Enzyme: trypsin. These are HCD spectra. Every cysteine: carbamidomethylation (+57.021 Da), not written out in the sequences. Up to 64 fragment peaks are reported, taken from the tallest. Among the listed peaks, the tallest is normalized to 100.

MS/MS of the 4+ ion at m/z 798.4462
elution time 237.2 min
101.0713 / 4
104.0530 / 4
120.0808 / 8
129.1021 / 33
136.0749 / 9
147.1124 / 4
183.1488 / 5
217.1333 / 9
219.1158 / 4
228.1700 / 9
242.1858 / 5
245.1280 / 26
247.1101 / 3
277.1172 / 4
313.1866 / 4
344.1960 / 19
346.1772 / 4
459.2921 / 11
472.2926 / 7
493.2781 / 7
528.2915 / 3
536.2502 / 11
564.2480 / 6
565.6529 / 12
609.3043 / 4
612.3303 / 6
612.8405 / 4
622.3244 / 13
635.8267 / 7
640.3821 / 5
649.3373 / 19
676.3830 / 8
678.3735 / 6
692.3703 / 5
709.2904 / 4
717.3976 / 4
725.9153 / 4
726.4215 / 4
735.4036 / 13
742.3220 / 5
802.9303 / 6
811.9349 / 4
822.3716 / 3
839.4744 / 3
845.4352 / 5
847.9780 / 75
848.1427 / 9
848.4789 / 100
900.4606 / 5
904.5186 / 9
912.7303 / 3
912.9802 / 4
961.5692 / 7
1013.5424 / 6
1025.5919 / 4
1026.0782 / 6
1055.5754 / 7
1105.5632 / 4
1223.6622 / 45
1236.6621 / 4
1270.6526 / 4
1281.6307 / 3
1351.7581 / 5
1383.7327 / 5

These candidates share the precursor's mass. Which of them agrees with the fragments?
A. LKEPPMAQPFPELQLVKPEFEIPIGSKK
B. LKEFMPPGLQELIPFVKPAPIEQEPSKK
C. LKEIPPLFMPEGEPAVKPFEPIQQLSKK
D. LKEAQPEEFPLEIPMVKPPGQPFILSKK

The answer is B, LKEFMPPGLQELIPFVKPAPIEQEPSKK. Matched b and y ions: 3 for A, 23 for B, 2 for C and 2 for D.

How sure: 99%
Fragment annotation: 101.0713 = immonium Q | 104.0530 = immonium M | 120.0808 = immonium F | 129.1021 = y1-H2O | 147.1124 = y1 | 217.1333 = int PF-CO | 228.1700 = int VK | 242.1858 = b2 | 245.1280 = int PF | 277.1172 = int EF | 313.1866 = int PSK | 344.1960 = int PFV | 459.2921 = y4 | 472.2926 = int PFVK | 493.2781 = int PPGLQ | 528.2915 = y9 2+ | 536.2502 = int KEFM | 565.6529 = y15 3+ | 612.3303 = y11 2+ | 635.8267 = b11 2+ | 640.3821 = int PFVKPA | 649.3373 = b5 | 676.3830 = y12 2+ | 692.3703 = b12 2+ | 717.3976 = y13-NH3 2+ | 725.9153 = y13 2+ | 726.4215 = y13 2+ isotope | 845.4352 = y7 | 847.9780 = y15 2+ | 848.1427 = y23 3+ | 848.4789 = y15 2+ isotope | 900.4606 = b8 | 904.5186 = y16 2+ | 1013.5424 = b9 | 1025.5919 = y18 2+ | 1055.5754 = y9 | 1223.6622 = y11 | 1270.6526 = b11 | 1351.7581 = y12 | 1383.7327 = b12